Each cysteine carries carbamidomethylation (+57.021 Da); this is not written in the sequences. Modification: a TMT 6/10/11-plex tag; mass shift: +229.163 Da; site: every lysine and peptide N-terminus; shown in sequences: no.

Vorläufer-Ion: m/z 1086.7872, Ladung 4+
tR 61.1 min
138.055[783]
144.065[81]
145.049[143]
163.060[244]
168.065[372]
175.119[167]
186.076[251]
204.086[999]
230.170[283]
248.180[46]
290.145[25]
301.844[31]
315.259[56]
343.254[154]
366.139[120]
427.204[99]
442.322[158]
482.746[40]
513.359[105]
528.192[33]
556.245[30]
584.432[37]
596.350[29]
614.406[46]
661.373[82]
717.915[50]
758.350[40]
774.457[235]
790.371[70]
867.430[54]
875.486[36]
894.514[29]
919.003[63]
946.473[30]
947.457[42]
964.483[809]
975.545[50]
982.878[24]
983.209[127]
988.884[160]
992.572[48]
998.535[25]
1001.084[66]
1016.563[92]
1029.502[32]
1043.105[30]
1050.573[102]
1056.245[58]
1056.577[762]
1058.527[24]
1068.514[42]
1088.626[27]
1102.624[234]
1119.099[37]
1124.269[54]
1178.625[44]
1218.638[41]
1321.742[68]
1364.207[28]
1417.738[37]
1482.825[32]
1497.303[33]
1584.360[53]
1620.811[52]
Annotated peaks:
175.119: y_1
290.145: y_2
427.204: y_3
556.245: y_4
867.430: y_7
964.483: y_8
482.746: y_8++
1321.742: y_9
661.373: y_9++
717.915: y_10++
774.457: y_11++
875.486: y_13++
919.003: y_14++
975.545: y_15++
1119.099: y_18++
343.254: b_1
442.322: b_2
513.359: b_3
614.406: b_4
1417.738: b_12
1001.084: b_15++
946.473: y_8-H2O
947.457: y_8-NH3
998.535: b_8-NH3
992.572: b_15-NH3++
315.259: a_1
138.055: HexNAc fragment oxonium
144.065: HexNAc fragment oxonium
168.065: HexNAc-2H2O oxonium
186.076: HexNAc-H2O oxonium
204.086: HexNAc oxonium
366.139: HexHexNAc oxonium
528.192: Hex2HexNAc oxonium
988.884: Y0+++
1056.577: Y1+++
1124.269: Y2+++
1482.825: Y0++
1584.360: Y1++
584.432: LLK internal
230.170: whole tag
Leading candidate: LVATN[Glycan:HexNAc2Hex6]GTELSSDLLKPPTIEHDR as its M+1 isotope
Certainty: good
Competing matches: none
Calculated mass: 4342.1090 Da; Matched intensity: 80%; Cleavages seen: 17 of 22; Measured neutral mass: 4343.120 Da (M+1 peak); Residues whose order the peaks leave open: G6-E8, S11-D12, P17-I19

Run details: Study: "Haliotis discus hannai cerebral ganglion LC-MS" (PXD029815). Taxonomy: Haliotis discus hannai. Recorded for this sample: run type: fraction series; material: cerebral ganglion; time of day: 00:00 (group D) and 12:00 (group L) mixed in TMT set. Digestion protease: trypsin. For these measurements the instrument was LTQ FT and fragmentation was done by HCD.